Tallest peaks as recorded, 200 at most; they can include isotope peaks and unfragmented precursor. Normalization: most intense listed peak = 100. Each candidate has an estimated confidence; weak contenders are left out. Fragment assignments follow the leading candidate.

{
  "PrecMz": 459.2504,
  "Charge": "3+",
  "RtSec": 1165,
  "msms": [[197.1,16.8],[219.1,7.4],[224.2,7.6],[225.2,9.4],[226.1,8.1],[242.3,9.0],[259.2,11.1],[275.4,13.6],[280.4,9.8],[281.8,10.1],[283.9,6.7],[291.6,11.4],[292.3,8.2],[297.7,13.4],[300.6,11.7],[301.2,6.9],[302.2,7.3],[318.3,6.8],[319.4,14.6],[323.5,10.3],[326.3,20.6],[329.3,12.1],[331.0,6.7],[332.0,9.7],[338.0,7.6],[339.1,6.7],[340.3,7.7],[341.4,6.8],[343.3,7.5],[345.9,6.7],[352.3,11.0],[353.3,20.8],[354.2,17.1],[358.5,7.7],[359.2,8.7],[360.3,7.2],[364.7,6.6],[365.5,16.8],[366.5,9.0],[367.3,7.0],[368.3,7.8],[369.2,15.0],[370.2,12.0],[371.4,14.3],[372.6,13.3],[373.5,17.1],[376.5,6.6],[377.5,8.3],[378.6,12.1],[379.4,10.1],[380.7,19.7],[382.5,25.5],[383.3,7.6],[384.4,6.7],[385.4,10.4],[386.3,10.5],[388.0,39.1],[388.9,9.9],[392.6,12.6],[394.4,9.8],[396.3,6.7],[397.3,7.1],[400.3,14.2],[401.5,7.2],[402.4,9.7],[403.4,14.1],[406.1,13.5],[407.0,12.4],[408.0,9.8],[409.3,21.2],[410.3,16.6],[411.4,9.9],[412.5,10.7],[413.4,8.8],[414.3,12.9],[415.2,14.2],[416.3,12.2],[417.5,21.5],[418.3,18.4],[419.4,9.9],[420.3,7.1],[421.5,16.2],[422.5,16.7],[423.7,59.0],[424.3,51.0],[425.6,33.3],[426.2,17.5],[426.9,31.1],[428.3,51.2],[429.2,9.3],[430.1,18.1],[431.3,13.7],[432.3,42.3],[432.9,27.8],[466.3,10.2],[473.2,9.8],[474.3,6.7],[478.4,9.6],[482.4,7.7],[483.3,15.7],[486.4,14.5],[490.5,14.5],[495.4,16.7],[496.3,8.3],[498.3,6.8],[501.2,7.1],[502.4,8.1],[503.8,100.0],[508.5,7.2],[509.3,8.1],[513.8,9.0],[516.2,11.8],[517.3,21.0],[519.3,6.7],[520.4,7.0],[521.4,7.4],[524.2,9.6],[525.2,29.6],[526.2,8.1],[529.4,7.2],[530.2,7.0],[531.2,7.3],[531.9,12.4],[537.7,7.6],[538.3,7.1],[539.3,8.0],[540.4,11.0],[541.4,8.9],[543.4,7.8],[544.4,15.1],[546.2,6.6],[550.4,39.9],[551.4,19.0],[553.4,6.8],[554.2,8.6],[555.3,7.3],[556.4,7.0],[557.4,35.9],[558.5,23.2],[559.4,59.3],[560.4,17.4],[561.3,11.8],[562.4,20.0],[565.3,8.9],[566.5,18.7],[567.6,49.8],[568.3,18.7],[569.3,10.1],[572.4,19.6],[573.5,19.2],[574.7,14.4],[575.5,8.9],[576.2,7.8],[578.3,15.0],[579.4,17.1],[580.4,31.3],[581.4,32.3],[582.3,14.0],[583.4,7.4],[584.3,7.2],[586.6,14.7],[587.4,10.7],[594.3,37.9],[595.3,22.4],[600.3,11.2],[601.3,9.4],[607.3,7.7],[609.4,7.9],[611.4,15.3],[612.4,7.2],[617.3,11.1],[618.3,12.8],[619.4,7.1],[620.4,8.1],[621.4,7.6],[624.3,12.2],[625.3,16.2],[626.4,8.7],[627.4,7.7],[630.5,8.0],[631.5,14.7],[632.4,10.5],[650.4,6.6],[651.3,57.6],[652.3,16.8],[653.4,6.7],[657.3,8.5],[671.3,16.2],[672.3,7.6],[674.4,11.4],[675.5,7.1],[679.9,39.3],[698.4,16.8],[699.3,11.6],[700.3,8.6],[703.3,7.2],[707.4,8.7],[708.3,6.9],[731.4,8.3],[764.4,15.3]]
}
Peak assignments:
580.4	y4+
651.3	y5+
764.4	y6+
503.8	y8++
567.6	y9++
652.3	y5+ isotope
Peptide candidates: {"QLQNQLAEC(cam)K(+8)K(+8)": "very high, 99%"}
Modifications: carbamidomethylation on C9, a heavy SILAC label on K10 and a heavy SILAC label on K11 | Monoisotopic mass: 1374.7260 Da | Precursor mass error: +2.4 ppm | Matched intensity: 9% | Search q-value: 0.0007 | Order taken from the database: Q1-L2, N4-Q5, E8-K11

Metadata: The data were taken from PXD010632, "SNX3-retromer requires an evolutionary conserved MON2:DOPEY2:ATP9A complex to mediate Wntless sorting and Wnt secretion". Origin (species): Homo sapiens. Sample conditions: strain: RPE-1; material: cell lysate; extract: GFP nanotrap immunoprecipitation; silac channels: GFP (light), GFP-SNX3 (medium), GFP-SNX12 (heavy). The proteins were cleaved with trypsin. Run on LTQ Orbitrap Velos, fragmented with CID. Low-resolution MS/MS; allow 0.5 m/z on fragment masses.